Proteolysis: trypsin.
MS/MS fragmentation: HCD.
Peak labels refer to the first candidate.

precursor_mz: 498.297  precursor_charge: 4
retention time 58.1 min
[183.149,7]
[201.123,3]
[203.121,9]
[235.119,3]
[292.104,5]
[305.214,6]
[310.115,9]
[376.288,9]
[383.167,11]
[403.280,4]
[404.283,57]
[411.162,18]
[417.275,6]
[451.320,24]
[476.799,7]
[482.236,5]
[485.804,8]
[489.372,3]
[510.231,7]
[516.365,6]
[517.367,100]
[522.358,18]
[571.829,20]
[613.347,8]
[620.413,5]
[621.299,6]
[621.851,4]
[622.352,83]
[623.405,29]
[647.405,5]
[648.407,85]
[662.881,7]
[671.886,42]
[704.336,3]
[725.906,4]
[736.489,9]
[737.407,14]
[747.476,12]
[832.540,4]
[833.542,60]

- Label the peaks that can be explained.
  [(451.320, "y1 +K[+304.2071]"), (522.358, "y2 +A"), (623.405, "y3 +T"), (736.489, "y4 +I"), (833.542, "y5 +P"), (417.275, "y5^2"), (485.804, "y6^2 +H"), (571.829, "y8^2 +GD"), (622.352, "y9^2 +T"), (671.886, "y10^2 +V"), (737.407, "y11^2 +M"), (404.283, "b1 +[+304.2071]-V"), (517.367, "b2 +I"), (648.407, "b3 +M"), (747.476, "b4 +V"), (476.799, "y6-18^2"), (613.347, "y9-18^2"), (662.881, "y10-18^2"), (725.906, "b11-18^2"), (376.288, "a1"), (489.372, "a2"), (620.413, "a3"), (201.123, "internal VT"), (235.119, "internal HP"), (310.115, "internal GDH"), (411.162, "internal TGDH"), (305.214, "intact tag")]

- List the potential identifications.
  [+304.2071]-VIMVTGDHPITAK[+304.2071] (very high, 99%)

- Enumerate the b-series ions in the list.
  b1, b2, b3 and b4.

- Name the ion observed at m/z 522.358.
  The identity of the m/z 522.358 peak is y2: the last 2 residues (AK), charge 1+.

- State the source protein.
  Sodium/potassium-transporting ATPase subunit alpha-1 (Atp1a1, Q8VDN2), residues 613 to 625; number of other genes with the same peptide: 5.

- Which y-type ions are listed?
  y1, y2, y3, y4, y5, y6, y8, y9, y10 and y11.